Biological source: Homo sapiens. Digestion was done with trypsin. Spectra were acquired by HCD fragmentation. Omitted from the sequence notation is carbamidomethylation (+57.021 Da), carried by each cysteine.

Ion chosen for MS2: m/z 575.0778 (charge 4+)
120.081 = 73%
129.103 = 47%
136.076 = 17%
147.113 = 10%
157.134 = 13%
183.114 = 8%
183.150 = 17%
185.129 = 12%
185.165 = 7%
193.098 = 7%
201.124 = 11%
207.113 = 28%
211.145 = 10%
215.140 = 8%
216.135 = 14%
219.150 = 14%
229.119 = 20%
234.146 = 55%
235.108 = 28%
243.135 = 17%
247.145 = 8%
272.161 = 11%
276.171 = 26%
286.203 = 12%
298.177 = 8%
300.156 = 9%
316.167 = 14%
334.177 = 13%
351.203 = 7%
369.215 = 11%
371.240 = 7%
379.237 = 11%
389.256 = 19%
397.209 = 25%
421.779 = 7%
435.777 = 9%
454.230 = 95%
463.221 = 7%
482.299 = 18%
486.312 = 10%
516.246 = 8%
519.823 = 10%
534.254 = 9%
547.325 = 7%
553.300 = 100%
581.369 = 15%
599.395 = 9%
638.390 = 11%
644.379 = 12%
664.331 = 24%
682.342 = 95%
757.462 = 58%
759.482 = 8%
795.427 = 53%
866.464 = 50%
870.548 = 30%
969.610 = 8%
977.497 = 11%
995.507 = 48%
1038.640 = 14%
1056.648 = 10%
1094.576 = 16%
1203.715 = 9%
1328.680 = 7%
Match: FKIPISALVSFVEALEVGYSK
Confidence: confident
Calculated monoisotopic mass: 2296.2719 Da; Bonds covered: 18 of 20; Protein's organism: Homo sapiens
Assignments:
* 120.081 = immonium F
* 129.103 = y1-H2O
* 136.076 = immonium Y
* 147.113 = y1
* 157.134 = int. AL-CO
* 183.114 = int. IS-H2O
* 183.150 = int. IP-CO
* 185.129 = int. AL
* 201.124 = int. IS
* 207.113 = int. SF-CO
* 211.145 = int. IP
* 215.140 = int. LE-CO
* 216.135 = y2-H2O
* 219.150 = int. FV-CO
* 229.119 = int. VE
* 234.146 = y2
* 235.108 = int. SF
* 243.135 = int. LE
* 247.145 = int. FV
* 272.161 = int. ISA
* 276.171 = b2
* 298.177 = int. PIS
* 300.156 = int. VEA
* 316.167 = int. VSF-H2O
* 334.177 = int. VSF
* 369.215 = int. PISA
* 379.237 = b7++
* 389.256 = b3
* 397.209 = y3
* 435.777 = b8++
* 454.230 = y4
* 463.221 = int. SFVE
* 482.299 = int. PISAL
* 486.312 = b4
* 519.823 = b10-H2O++
* 553.300 = y5
* 581.369 = int. PISALV
* 599.395 = b5
* 664.331 = y6-H2O
* 682.342 = y6
* 757.462 = b7
* 795.427 = y7
* 866.464 = y8
* 870.548 = b8
* 969.610 = b9
* 977.497 = y9-H2O
* 995.507 = y9
* 1038.640 = b10-H2O
* 1056.648 = b10
* 1094.576 = y10
* 1203.715 = b11
* 1328.680 = y12